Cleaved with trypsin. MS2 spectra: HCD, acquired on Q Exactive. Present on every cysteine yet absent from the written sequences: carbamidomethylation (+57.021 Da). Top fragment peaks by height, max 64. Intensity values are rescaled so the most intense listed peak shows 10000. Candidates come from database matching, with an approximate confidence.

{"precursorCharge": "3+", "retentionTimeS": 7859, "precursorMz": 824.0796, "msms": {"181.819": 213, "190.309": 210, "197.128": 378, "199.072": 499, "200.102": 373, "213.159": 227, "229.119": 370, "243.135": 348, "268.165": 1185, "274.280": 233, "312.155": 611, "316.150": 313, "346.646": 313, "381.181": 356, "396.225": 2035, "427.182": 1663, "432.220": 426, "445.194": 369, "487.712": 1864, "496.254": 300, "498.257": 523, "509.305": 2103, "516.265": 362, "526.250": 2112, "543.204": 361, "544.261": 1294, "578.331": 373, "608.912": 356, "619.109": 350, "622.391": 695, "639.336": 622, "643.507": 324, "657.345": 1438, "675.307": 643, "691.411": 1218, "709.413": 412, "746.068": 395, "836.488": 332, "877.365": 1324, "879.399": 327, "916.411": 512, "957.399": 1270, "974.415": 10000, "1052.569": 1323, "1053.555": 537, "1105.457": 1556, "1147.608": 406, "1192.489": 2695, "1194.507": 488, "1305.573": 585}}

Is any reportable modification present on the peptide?
Modifications to report: none.

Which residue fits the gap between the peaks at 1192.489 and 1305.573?
Here the gap is 113.084, a match for leucine or isoleucine (L/I) with its residue mass of 113.084.

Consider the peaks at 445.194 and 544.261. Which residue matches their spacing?
Subtraction gives 99.067, which matches the residue mass of valine (V) (99.068).

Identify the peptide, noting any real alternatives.
ESLDVIPVAQLLSMPSDQDNNGK
Est. probability: 0.99

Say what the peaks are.
432.220 y_4+ | 675.307 y_6+ +QD | 877.365 y_8+ +SD | 974.415 y_9+ +P | 487.712 y_9++ | 1105.457 y_10+ +M | 1192.489 y_11+ +S | 1305.573 y_12+ +L | 445.194 b_4+ | 544.261 b_5+ +V | 657.345 b_6+ +I | 1052.569 b_10+ | 957.399 y_9-NH3+ | 199.072 b_2-H2O+ | 312.155 b_3-H2O+ | 427.182 b_4-H2O+ | 526.250 b_5-H2O+ | 639.336 b_6-H2O+ | 516.265 a_5+ | 197.128 internal PV | 200.102 internal AQ | 213.159 internal VI | 229.119 internal LD | 268.165 internal PVA | 316.150 internal SLD | 396.225 internal PVAQ | 509.305 internal PVAQL | 543.204 internal PSDQD | 622.391 internal PVAQLL

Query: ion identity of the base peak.
Identity of m/z 974.415: y_9+ - the last 9 residues (PSDQDNNGK), charge 1+.

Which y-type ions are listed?
y4, y6, y8, y9, y10, y11 and y12.

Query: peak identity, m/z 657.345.
What appears at m/z 657.345 is b_6+, namely the first 6 residues (ESLDVI), charge 1+.

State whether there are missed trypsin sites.
It has none.